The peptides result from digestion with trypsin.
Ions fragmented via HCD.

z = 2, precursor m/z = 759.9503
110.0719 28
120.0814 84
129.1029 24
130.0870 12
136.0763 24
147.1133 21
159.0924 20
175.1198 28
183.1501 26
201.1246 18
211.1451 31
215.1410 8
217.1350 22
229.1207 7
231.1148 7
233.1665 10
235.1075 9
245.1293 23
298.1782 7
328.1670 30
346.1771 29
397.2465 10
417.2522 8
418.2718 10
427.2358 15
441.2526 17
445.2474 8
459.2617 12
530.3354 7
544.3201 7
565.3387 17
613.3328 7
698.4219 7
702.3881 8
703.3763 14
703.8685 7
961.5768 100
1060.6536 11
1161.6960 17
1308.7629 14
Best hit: LPFTVPSLVFSALK
How sure: 0.99
Cleavages seen: 7 of 13
Peaks accounted for: y1 +K = 147.1133, y4 +SAL = 418.2718, y5 +F = 565.3387, y9 = 961.5768, y10 +V = 1060.6536, y11 +T = 1161.6960, y12 +F = 1308.7629, b2 +LP = 211.1451, b4 +FT = 459.2617, y1-H2O = 129.1029, y1-NH3 = 130.0870, b4-H2O = 441.2526, a2 = 183.1501, internal-TV = 201.1246, internal-PF-CO = 217.1350, internal-FS = 235.1075, internal-PF = 245.1293, internal-TVP = 298.1782, internal-PFT-H2O = 328.1670, internal-PFT = 346.1771, internal-VPSL = 397.2465, internal-PFTV = 445.2474, immonium F = 120.0814